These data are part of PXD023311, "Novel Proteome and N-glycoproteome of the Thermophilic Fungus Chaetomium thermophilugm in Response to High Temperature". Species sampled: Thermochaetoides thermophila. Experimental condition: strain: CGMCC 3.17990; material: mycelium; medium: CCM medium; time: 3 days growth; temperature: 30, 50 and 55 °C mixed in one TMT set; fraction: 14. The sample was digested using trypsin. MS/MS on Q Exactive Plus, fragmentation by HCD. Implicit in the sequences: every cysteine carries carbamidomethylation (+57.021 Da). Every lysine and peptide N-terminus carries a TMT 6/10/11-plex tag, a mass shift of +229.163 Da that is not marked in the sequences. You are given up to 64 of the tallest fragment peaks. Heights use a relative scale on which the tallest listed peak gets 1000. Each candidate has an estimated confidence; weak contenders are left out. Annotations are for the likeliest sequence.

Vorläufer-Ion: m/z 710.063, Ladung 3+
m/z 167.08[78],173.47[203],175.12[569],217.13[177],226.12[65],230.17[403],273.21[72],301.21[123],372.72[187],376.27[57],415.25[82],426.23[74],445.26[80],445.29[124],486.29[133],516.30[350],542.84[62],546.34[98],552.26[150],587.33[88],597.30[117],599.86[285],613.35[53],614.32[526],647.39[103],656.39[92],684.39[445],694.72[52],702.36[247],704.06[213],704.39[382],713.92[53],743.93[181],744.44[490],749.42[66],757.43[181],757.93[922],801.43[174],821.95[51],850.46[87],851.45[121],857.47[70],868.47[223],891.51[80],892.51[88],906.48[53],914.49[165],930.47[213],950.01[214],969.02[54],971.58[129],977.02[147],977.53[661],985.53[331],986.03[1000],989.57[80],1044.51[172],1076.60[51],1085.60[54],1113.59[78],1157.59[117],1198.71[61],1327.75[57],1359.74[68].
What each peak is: y1 +R (175.12), y5 (614.32), y6 +K (971.58), y7^2+ +I (542.84), y8 +N (1198.71), y8^2+ (599.86), y9 +E (1327.75), y10^2+ +V (713.92), y11^2+ +S (757.43), y12^2+ +E (821.95), y13^2+ +A (857.47), y14^2+ +N (914.49), b1 +A (301.21), b2 +N (415.25), b3 +A (486.29), b5 +ES (702.36), b6 +V (801.43), b7 +E (930.47), b8 +N (1044.51), b9 +I (1157.59), b10^2+ +K (757.93), b14^2+ (977.53), y5-NH3 (597.30), b10-NH3^2+ (749.42), b14-NH3^2+ (969.02), a1 (273.21), parent-H2O^3+ (704.06), parent-NH3^3+ (704.39), PQ internal (226.12), intact tag (230.17)
Peptide call: ANAESVENIKPQVDR
How sure: confident
Formula: C85[13C]8H156N24[15N]2O30
Share of listed intensity explained: 53%
From protein: Adenosylhomocysteinase (CTHT_0031560, G0S4M7)
Protein's organism: Chaetomium thermophilum
Neutral mass: 2127.167 Da